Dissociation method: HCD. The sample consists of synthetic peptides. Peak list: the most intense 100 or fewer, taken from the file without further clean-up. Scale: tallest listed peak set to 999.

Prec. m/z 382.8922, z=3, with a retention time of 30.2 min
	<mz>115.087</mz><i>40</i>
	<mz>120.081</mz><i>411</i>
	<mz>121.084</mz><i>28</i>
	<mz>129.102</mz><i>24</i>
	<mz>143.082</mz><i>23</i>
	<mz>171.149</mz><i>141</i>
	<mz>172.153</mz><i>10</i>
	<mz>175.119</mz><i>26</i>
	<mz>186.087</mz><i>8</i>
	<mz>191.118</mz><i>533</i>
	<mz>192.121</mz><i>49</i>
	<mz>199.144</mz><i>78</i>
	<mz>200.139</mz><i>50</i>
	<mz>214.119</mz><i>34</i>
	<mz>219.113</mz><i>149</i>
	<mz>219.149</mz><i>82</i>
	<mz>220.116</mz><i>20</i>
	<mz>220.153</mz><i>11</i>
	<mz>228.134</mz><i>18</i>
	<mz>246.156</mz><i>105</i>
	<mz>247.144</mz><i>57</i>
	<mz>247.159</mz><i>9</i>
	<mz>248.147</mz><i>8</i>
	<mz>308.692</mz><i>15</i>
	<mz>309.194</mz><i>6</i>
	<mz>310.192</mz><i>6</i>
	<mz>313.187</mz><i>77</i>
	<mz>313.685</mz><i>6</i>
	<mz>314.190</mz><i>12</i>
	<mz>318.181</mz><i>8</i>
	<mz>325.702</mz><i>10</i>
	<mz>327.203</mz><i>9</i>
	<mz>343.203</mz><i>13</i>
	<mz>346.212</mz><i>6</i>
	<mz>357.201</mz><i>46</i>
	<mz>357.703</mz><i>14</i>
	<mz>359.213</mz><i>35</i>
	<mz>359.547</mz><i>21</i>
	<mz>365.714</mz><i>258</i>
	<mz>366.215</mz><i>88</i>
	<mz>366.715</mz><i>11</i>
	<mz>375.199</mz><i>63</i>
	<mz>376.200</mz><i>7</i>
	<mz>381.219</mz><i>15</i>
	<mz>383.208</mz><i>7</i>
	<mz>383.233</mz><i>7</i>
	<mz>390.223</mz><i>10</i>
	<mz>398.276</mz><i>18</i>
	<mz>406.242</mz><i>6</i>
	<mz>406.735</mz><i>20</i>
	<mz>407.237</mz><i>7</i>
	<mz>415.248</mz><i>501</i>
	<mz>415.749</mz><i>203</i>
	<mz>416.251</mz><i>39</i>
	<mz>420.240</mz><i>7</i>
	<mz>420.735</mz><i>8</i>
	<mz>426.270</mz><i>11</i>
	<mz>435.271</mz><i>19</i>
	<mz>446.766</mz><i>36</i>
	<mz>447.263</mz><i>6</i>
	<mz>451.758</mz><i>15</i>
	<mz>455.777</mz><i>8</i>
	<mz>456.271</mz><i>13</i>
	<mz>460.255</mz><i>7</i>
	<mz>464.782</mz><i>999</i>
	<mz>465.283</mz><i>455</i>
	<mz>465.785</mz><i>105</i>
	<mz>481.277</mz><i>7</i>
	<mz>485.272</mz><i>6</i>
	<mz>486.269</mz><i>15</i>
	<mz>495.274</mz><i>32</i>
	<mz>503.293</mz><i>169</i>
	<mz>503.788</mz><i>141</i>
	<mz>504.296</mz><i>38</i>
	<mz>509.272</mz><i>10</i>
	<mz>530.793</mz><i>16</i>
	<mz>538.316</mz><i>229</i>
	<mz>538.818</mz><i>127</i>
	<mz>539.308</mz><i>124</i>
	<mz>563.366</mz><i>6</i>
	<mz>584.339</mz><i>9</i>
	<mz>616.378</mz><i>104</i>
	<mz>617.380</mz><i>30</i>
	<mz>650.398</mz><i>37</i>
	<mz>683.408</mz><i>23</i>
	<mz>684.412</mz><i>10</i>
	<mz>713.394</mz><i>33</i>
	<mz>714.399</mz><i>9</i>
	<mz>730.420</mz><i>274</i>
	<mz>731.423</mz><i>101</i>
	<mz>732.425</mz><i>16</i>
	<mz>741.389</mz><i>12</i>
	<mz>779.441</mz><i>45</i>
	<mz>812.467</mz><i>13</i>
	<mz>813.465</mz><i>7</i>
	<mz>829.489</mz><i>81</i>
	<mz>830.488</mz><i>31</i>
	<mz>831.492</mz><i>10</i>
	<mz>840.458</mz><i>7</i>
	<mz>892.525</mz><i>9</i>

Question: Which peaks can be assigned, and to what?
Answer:
y(1) 175.119
y(2) 246.156
y(3) 375.199
y(4) 503.293
y(5) 616.378
y(5) 2+ 308.692
y(6) 730.420
y(6) 2+ 365.714
y(7) 829.489
y(7) 2+ 415.248
y(8) 2+ 464.782
y(8) 3+ 310.192
y(9) 2+ 538.316
y(9) 3+ 359.213
b(2) 219.113
b(3) 318.181
y(4)-NH3 486.269
y(6)-NH3 713.394
y(6)-NH3 2+ 357.201
y(7)-NH3 812.467
y(7)-H2O 2+ 406.242
y(7)-NH3 2+ 406.735
y(8)-H2O 2+ 455.777
y(8)-NH3 2+ 456.271
a(2) 191.118
internal VV-CO 171.149
internal VV 199.144
internal NI-CO 200.139
internal VN 214.119
internal FV-CO 219.149
internal NI 228.134
internal FV 247.144
internal VVN 313.187
internal VNI 327.203
internal FVV 346.212
internal VVNI 426.270
internal FVVN 460.255
internal NIKE 485.272
Imm-F 120.081
Imm-F isotope 121.084
internal VV-CO isotope 172.153
a(2) isotope 192.121
b(2) isotope 220.116
internal FV-CO isotope 220.153
y(2) isotope 247.159
internal FV isotope 248.147
y(5) 2+ isotope 309.194
internal VVN isotope 314.190
y(6)-NH3 2+ isotope 357.703
y(9) 3+ isotope 359.547
y(6) 2+ isotope 366.215
y(6) 2+ 2nd isotope 366.715
y(3) isotope 376.200
y(7)-NH3 2+ isotope 407.237
y(7) 2+ isotope 415.749
y(7) 2+ 2nd isotope 416.251
y(8) 2+ isotope 465.283
y(8) 2+ 2nd isotope 465.785
y(4) isotope 504.296
y(9) 2+ isotope 538.818
y(5) isotope 617.380
y(6)-NH3 isotope 714.399
y(6) isotope 731.423
y(6) 2nd isotope 732.425
y(7)-NH3 isotope 813.465
y(7) isotope 830.488
y(7) 2nd isotope 831.492

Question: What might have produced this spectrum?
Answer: AFVVNIKEAR
Est. probability: 0.99
Probable second peptide in the scan: AANLESKFLR, 3+, precursor 383.55. Ions: b(2) 143.082, y(3) 435.271, y(4) 563.366, y(5) 650.398, y(6) 779.441, y(7) 892.525